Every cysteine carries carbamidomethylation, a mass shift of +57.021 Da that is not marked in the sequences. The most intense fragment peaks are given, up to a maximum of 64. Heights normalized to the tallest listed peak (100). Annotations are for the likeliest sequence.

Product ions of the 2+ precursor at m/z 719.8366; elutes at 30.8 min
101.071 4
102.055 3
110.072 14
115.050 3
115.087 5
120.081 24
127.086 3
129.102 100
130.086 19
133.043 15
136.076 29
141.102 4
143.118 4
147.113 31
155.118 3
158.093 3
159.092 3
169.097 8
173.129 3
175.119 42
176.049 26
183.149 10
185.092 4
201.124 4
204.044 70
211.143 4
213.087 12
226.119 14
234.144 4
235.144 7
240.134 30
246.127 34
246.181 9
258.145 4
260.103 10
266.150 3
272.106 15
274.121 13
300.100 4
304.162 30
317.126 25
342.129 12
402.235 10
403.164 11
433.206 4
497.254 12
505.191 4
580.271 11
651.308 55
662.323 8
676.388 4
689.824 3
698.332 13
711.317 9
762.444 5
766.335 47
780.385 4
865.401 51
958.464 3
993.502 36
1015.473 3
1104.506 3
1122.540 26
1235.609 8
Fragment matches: {"y1 +R": 175.119, "y2 +E": 304.162, "y3 +E": 433.206, "y4 +F": 580.271, "y5 +A": 651.308, "y6 +D": 766.335, "y7 +V": 865.401, "y8 +K": 993.502, "y8^2": 497.254, "y9 +E": 1122.540, "y10 +L": 1235.609, "b1 +(+43.01)-C": 204.044, "b2 +L": 317.126, "y1-NH3": 158.093, "a1": 176.049, "precursor-NH3^2": 711.317, "int. EK-H2O": 240.134, "int. EK": 258.145, "imm. E": 102.055, "imm. F": 120.081, "imm. C(cam)": 133.043}
Sequences that fit:
- (+43.01)-CLEKVDAFEER (confidence 99%)
Modifications: carbamylation on the N-terminus | Bond coverage: 10 of 10 | Protein match: Thiopurine S-methyltransferase (TPMT, P51580) | Taxon: Homo sapiens | Measured neutral mass: 1437.659 Da

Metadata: Biological source: Homo sapiens. Experimental condition: material: lung tissue; clinical group: lung squamous cell carcinoma tumor; method: label-free LC-MS/MS, Q Exactive, basic reversed-phase fractionation; fraction: bRPLC fraction 12. Proteolysis was carried out with trypsin. Fragmentation type: HCD.